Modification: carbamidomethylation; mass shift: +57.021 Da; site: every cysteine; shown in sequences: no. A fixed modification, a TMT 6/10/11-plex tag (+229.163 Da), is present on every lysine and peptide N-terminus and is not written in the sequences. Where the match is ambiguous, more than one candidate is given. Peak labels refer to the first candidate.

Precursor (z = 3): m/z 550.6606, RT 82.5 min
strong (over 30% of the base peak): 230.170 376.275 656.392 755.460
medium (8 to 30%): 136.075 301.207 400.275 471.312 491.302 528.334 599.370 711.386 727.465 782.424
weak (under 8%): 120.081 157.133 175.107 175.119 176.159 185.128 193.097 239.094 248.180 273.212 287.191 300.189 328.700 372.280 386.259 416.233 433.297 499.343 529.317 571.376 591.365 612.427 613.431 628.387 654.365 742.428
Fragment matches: y1 376.275 | y2 491.302 | y3 654.365 | y4 711.386 | y5 782.424 | b1 301.207 | b2 400.275 | b3 471.312 | b4 528.334 | b5 599.370 | b6 656.392 | b7 755.460 | a1 273.212 | a2 372.280 | a5 571.376 | a7 727.465 | internal LA-CO 157.133 | internal LA 185.128 | imm Y 136.075 | intact tag 230.170
Matches:
* AVAGAGVLAGYDK | 99%
Modified residues: only the fixed ones
Molecular formula: C69[13C]8H126N16[15N]2O21
Theoretical neutral mass: 1648.9554 Da
Error: +2.8 ppm
Matched intensity: 85%
Backbone bonds with an ion: 12 of 12
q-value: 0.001
Residues whose order the peaks leave open: none

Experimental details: The proteins were cleaved with trypsin. MS/MS on Q Exactive, fragmentation by HCD.